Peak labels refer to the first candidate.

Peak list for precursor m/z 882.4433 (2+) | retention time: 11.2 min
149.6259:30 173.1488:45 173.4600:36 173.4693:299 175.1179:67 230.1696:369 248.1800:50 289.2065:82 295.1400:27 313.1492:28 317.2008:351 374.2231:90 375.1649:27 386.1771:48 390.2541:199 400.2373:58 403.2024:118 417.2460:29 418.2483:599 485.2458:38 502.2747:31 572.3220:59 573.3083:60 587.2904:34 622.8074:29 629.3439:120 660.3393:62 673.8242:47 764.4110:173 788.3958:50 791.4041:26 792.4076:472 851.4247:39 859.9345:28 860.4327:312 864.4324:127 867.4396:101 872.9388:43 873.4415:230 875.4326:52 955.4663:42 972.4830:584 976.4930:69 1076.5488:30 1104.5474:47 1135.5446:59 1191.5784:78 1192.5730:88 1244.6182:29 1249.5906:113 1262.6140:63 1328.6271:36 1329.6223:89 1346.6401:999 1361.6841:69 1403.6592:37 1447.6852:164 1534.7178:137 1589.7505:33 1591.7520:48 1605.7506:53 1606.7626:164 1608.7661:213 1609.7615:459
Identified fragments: y1 (175.1179), y5 (403.2024), y6 (502.2747), y7 (573.3083), y8 (660.3393), y9 (788.3958), y10 (875.4326), y11 (972.4830), y12 (1135.5446), y13 (1192.5730), y14 (1249.5906), y15 (1346.6401), y15^2 (673.8242), y16 (1447.6852), b1 (317.2008), b2 (418.2483), b4 (572.3220), b5 (629.3439), b6 (792.4076), b8 (976.4930), b9 (1104.5474), b10 (1191.5784), b11 (1262.6140), b12 (1361.6841), y5-17 (386.1771), y6-17 (485.2458), y15-18 (1328.6271), y15-17 (1329.6223), b2-18 (400.2373), a1 (289.2065), a2 (390.2541), a6 (764.4110), a9 (1076.5488), parent-18^2 (873.4415), internal-PSQ-18 (295.1400), internal-PSQ (313.1492), internal-PGGY (375.1649), cleaved tag (230.1696)
Top candidate: (+229.16)-STPGGYPSQSAVGGGGR
How sure: almost certain
Mods: a TMT 6/10/11-plex tag on the N-terminus | Formula: C71[13C]4H119N22[15N]O26 | Error: -4.6 ppm | Explained intensity: 70% | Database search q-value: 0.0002 | From protein: Vesicular-fusion protein SEC18 (CTHT_0006660, G0RYH0) | Residues whose order the peaks leave open: none

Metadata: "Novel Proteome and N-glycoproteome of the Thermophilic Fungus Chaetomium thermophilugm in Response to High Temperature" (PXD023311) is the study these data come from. The sample comes from Thermochaetoides thermophila. Sample conditions: strain: CGMCC 3.17990; material: mycelium; medium: CCM medium; time: 3 days growth; temperature: 30, 50 and 55 °C mixed in one TMT set; fraction: 10. The peptides result from digestion with trypsin. Instrument: Q Exactive Plus; fragmentation: HCD.